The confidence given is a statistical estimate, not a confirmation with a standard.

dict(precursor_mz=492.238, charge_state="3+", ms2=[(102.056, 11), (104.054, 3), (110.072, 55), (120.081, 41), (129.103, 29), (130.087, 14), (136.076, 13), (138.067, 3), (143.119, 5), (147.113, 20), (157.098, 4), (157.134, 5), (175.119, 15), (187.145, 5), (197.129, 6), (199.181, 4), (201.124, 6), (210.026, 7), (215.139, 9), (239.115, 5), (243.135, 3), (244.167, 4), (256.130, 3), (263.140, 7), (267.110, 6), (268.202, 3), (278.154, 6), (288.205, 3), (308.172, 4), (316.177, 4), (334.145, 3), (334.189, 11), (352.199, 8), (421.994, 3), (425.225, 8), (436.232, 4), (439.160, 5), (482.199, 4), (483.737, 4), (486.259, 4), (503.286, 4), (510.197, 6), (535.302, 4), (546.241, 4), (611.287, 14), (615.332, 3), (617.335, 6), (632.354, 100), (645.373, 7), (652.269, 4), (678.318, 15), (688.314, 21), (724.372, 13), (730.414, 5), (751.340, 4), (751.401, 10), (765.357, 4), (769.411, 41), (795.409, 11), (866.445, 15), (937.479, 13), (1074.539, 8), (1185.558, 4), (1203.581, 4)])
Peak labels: 110.07 Imm-H, 120.08 Imm-F, 129.10 a2, 688.31 y13++, 147.11 y1, 866.45 y8, 611.29 y5, 130.09 y1-NH3, 937.48 y9, 724.37 y6, 795.41 y7, 102.06 Imm-E, 425.23 y3, 1074.54 y10, 278.15 y2, 267.11 EH internal, 439.16 GDEH internal, 239.12 EH-CO internal, 1203.58 y11, 751.34 b8, 157.10 b2, 104.05 Imm-M
Rank 1: VGDEHAAALGEFMK
Chance of being right: 99%
Modifications: none
Molecular formula: C64H99N17O21S
Monoisotopic mass: 1473.6922 Da
Matched intensity: 46%
Bond coverage: 12 of 13
Neutral mass: 1473.692 Da

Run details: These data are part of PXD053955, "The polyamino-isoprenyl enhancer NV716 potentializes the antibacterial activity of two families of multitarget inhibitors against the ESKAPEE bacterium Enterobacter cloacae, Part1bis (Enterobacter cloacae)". Organism: Enterobacter cloacae. Protease for the digest: trypsin. Source instrument: Q Exactive Plus. Peaks come from MaxQuant's processed lists, in which most multiply charged fragments are given as 1+.